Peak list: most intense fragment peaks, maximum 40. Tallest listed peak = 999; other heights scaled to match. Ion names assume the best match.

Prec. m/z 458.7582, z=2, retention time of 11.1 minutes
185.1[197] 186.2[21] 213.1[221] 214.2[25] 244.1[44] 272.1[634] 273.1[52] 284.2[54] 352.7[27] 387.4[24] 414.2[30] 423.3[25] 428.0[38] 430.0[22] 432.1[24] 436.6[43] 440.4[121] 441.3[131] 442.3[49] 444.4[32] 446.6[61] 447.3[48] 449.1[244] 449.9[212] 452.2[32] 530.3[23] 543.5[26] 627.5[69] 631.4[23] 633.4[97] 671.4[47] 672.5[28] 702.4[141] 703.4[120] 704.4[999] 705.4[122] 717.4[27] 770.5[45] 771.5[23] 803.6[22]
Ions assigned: y4 = 447.3, y6 = 633.4, y7 = 704.4, y8 = 803.6, b2 = 213.1, b3 = 284.2, b8 = 770.5, a2 = 185.1, y7 13C = 705.4, b8 13C = 771.5
First choice: LVAGEQATK
How sure: near certain
PTMs: none | Chemical formula: C39H69N11O14 | Calculated monoisotopic mass: 915.5025 Da | Error: -0.8 ppm | Intensity explained: 43% | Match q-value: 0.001 | Precursor neutral mass: 915.502 Da | Order not fixed by the main ion series: G4-E5, Q6-T8

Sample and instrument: Recorded for this sample: run type: fraction series; organism: Methanosaeta and Candidatus Velamenicoccus archaeovorus (enrichment culture); material: cells; medium: methanogenic medium with limonene as carbon source; fraction: gel slice 10. The peptides result from digestion with trypsin. Spectra were recorded on LTQ Orbitrap Velos using CID fragmentation. Fragments were measured at unit resolution, so match them within 0.5 m/z.